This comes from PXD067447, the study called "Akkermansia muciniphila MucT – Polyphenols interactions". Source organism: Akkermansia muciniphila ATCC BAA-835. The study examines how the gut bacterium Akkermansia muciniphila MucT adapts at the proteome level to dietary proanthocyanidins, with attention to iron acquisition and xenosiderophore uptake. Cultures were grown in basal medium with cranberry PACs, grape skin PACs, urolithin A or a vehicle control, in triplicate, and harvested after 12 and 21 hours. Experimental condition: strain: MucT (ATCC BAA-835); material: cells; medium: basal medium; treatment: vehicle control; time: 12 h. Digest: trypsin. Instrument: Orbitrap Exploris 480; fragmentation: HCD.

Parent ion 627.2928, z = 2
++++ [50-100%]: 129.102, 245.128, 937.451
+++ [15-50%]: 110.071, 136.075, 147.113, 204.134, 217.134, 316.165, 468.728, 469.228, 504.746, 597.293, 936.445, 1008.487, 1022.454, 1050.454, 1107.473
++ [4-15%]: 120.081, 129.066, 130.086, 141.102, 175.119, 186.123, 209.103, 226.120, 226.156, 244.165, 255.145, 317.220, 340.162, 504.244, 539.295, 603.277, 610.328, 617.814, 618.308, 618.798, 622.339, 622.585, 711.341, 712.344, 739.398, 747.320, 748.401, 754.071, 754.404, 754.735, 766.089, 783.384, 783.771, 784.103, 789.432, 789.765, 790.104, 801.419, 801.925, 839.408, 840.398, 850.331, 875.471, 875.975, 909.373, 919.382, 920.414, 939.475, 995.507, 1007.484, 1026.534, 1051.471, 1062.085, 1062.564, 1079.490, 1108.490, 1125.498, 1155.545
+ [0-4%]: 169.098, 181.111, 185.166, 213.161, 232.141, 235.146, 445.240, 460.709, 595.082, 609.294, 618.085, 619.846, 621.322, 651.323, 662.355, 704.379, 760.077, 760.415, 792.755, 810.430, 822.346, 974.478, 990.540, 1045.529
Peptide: RMWEGSCSIGK (99%)
Elemental formula: C52H84N16O16S2
Error: +1.4 ppm
Share of listed intensity explained: 26%
Bond coverage: 6 of 10
Species: Akkermansia muciniphila
Order not shown by the fragments: R1-E4, G5-S6
Peak annotations: 129.102 y1-18, 130.086 y1-17, 147.113 y1, 186.123 y2-18, 204.134 y2, 245.128 y5-18^2, 317.220 y3, 603.277 b4, 651.323 y7, 747.320 b6, 822.346 a7, 850.331 b7, 1022.454 a9, 1050.454 b9, 1107.473 b10